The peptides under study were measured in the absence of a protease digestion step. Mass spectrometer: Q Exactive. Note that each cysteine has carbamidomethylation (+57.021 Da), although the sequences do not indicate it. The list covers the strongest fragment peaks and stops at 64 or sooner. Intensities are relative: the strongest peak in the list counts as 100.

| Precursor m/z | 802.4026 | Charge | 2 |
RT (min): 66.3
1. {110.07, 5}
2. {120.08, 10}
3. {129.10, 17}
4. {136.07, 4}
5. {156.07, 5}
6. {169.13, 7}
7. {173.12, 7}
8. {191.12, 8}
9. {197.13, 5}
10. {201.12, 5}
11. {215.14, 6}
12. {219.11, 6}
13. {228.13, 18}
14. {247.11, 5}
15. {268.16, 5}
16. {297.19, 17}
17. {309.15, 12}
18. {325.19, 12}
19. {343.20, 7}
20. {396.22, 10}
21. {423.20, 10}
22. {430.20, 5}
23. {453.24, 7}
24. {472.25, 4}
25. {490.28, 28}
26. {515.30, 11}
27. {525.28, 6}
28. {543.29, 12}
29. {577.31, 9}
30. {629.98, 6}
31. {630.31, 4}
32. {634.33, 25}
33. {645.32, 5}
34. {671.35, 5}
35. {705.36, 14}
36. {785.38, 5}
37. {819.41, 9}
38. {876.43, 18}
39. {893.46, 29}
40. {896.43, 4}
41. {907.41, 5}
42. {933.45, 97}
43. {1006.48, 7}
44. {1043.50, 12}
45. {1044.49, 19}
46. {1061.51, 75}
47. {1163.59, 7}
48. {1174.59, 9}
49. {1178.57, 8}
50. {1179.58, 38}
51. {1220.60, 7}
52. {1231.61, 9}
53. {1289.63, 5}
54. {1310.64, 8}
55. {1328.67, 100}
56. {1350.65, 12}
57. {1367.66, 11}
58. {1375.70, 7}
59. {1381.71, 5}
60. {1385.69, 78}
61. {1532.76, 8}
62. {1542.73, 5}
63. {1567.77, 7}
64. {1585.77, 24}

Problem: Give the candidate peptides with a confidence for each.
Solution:
1. AFGPGLQGGNAGSPARF	very strong

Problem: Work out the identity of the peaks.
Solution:
* 1328.67 = y14
* 933.45 = y10
* 1385.69 = y15
* 1061.51 = y11
* 490.28 = y4
* 634.33 = y6
* 1044.49 = y11-NH3
* 876.43 = y9
* 705.36 = y7
* 325.19 = internal-GPGL
* 543.29 = b6
* 1043.50 = y11-H2O
* 515.30 = a6
* 396.22 = internal-PGLQ
* 120.08 = imm. F
* 1174.59 = y12
* 819.41 = y8
* 1231.61 = y13
* 577.31 = y5
* 191.12 = a2
* 1532.76 = y16
* 453.24 = internal-PGLQG
* 525.28 = b6-H2O
* 219.11 = b2
* 268.16 = internal-PGL
* 671.35 = b7
* 430.20 = b5